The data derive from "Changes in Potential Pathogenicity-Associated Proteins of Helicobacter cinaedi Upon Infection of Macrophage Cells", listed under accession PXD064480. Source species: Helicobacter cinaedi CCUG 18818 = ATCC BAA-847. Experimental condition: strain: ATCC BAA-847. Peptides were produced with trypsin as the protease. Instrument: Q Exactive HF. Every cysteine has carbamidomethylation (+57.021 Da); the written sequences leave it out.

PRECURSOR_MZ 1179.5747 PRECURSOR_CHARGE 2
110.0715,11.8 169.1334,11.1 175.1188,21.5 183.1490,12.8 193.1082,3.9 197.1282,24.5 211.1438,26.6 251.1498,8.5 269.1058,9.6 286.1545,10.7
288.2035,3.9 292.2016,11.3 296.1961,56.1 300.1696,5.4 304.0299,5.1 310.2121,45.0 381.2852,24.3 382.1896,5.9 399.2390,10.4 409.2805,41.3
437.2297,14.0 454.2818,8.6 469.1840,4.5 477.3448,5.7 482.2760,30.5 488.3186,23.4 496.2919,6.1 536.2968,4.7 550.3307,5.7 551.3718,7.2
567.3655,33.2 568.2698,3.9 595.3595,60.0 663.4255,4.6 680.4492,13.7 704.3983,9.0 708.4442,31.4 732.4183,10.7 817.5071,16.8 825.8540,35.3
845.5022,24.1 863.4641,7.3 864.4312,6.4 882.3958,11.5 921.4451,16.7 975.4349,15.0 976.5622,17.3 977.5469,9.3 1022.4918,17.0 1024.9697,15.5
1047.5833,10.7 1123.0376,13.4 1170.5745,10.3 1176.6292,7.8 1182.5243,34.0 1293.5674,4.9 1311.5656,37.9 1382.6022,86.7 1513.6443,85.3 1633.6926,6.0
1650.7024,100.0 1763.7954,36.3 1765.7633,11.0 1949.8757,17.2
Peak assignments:
- 1650.7024: y_14
- 1382.6022: y_12
- 1513.6443: y_13
- 595.3595: b_5
- 296.1961: PVV internal
- 310.2121: b_3
- 409.2805: b_4
- 1311.5656: y_11
- 1763.7954: y_15
- 825.8540: y_14^2
- 1182.5243: y_10
- 567.3655: a_5
- 708.4442: b_6
- 482.2760: PVVW internal
- 211.1438: b_2
- 197.1282: PV internal
- 381.2852: a_4
- 845.5022: b_7
- 488.3186: y_4
- 175.1188: y_1
- 1949.8757: y_16
- 1022.4918: y_9
- 817.5071: a_7
- 921.4451: y_8
- 1024.9697: y_17^2
- 975.4349: y_16^2
- 437.2297: WLH internal
- 680.4492: a_6
- 1123.0376: y_19^2
- 183.1490: a_2
- 110.0715: imm H
- 882.3958: y_15^2
- 292.2016: b_3-H2O
- 169.1334: PV-CO internal
- 732.4183: PVVWLH internal
- 1047.5833: b_9
- 286.1545: VW internal
- 399.2390: VWL internal
- 1170.5745: precursor-H2O^2
- 269.1058: HM internal
- 704.3983: y_6
- 251.1498: LH internal
- 1176.6292: b_10
- 864.4312: y_7
- 382.1896: LHM internal
- 300.1696: WL internal
- 536.2968: VWLH internal
- 469.1840: HMAE internal
- 288.2035: y_2
- 568.2698: WLHM internal
Best match: LPVVWLHMAECTGCSESLLR
Reliability: confident
Not ruled out: none
Precursor mass error: +0.8 ppm
Explained intensity: 92%
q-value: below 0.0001
Protein: Hydrogenase-2 small chain (hyaA, A0AAI8QGS2)
Residues: 78-97
Organism: Helicobacter cinaedi
Observed mass: 2357.135 Da
Stretches of unproven order: S15-E16, S17-L18